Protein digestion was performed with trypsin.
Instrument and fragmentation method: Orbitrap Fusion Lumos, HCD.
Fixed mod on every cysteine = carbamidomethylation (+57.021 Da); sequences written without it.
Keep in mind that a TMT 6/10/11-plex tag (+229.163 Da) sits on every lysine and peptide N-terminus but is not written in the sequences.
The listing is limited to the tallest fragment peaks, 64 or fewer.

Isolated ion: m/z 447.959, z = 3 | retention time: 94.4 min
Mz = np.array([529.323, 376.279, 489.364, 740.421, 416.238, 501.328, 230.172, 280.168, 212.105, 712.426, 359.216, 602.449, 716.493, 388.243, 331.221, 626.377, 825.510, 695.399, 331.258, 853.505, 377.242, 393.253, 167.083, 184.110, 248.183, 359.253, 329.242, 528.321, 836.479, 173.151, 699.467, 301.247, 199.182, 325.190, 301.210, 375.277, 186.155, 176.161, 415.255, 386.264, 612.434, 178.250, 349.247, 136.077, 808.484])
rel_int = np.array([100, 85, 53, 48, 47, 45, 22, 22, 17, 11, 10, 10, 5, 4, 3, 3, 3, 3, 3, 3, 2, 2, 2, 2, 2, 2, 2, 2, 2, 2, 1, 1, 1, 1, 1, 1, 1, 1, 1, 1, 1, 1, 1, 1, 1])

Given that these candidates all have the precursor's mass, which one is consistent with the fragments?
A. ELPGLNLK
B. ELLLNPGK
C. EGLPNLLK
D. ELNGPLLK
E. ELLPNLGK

Best fit: C

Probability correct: 99%
Peak identities: 376.279 y1 | 489.364 y2 | 602.449 y3 | 716.493 y4 | 359.216 b1 | 416.238 b2 | 529.323 b3 | 626.377 b4 | 740.421 b5 | 853.505 b6 | 359.253 y1-NH3 | 699.467 y4-NH3 | 836.479 b6-NH3 | 331.221 a1 | 388.243 a2 | 501.328 a3 | 712.426 a5 | 825.510 a6 | 184.110 int(PN-CO) | 212.105 int(PN) | 325.190 int(LPN) | 230.172 whole tag